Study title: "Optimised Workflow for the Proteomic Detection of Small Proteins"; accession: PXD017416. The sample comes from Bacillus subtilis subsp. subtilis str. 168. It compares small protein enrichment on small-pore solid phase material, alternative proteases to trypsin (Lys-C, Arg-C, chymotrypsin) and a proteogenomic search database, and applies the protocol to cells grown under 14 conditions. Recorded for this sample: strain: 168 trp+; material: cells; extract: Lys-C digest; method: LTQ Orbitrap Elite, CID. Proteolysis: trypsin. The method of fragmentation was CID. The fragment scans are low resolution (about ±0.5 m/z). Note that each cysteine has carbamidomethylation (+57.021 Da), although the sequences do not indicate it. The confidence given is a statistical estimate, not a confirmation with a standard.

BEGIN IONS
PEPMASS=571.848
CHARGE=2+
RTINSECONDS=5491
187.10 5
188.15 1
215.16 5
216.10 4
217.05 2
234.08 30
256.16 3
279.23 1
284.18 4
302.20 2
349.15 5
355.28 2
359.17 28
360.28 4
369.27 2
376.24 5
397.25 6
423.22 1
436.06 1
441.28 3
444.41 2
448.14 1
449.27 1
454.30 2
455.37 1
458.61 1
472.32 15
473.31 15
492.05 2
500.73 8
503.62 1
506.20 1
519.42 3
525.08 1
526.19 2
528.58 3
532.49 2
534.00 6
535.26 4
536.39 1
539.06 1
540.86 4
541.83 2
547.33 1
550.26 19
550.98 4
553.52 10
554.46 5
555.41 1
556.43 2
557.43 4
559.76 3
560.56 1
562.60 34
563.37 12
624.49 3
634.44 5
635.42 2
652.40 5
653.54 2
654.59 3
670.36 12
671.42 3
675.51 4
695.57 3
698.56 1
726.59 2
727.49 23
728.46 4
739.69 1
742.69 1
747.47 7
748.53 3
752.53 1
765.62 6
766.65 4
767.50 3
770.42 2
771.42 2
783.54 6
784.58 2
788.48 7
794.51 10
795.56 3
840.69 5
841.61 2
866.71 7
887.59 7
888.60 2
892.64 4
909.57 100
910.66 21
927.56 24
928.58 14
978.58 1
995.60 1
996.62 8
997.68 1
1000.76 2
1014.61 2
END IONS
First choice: (+43.01)-VIVLRAVDSK
Certainty: highly likely, 90%
PTMs: carbamylation on the N-terminus
Elemental formula: C50H91N15O15
Intensity explained: 38%
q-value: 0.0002
Protein: Protein translocase subunit SecA (secA, P28366)
Residues: 714-723
Observed mass: 1141.681 Da
Matched peaks: [(234.08, "y2"), (256.16, "b2"), (349.15, "y3"), (355.28, "b3"), (562.60, "precursor-H2O++"), (624.49, "b5"), (695.57, "b6"), (770.42, "y7-H2O"), (788.48, "y7"), (794.51, "b7"), (795.56, "b7 13C"), (887.59, "y8"), (888.60, "y8 13C"), (909.57, "b8"), (910.66, "b8 13C"), (996.62, "b9"), (997.68, "b9 13C")]